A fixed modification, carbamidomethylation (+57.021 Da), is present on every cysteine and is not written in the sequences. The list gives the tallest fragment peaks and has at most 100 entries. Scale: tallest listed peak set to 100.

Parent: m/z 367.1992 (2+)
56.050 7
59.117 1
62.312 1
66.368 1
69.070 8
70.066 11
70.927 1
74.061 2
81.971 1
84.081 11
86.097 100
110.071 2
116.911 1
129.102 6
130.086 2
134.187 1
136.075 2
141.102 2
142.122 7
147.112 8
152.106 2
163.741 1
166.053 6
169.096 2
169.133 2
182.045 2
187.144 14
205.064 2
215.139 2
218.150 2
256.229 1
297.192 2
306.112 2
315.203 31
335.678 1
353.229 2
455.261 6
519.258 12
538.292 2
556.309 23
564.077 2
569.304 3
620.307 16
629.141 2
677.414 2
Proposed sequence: ITGM(ox)PAK (confident)
Modifications: oxidation on M4 | Molecular formula: C31H56N8O10S | Intensity explained: 80% | Backbone bonds with an ion: 5 of 6 | Protein's organism: Mytilus edulis | Precursor neutral mass: 732.384 Da | Stretches of unproven order: G3-M4
Ions assigned:
ion	m/z
y1 +K	147.112
y2 +A	218.150
y3 +P	315.203
y5 +GM(ox)	519.258
y6 +T	620.307
b2 +IT	215.139
y1-H2O	129.102
y1-NH3	130.086
y3-H2O	297.192
y5-CH4SO	455.261
y6-CH4SO	556.309
a2	187.144
int PA-CO	141.102
int PA	169.096
int GM(ox)	205.064
int TGM(ox)	306.112
Imm-P	70.066
Imm-T	74.061
Imm-K-NH3	84.081
Imm-L/I	86.097

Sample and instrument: Sample origin: Mytilus edulis. Experimental condition: material: digestive gland mitochondria; extract: phosphoprotein enrichment; treatment: hypoxia-reoxygenation (10 min anoxia, 15 min reoxygenation). The protein sample was treated with trypsin for digestion. Instrument of acquisition: Q Exactive.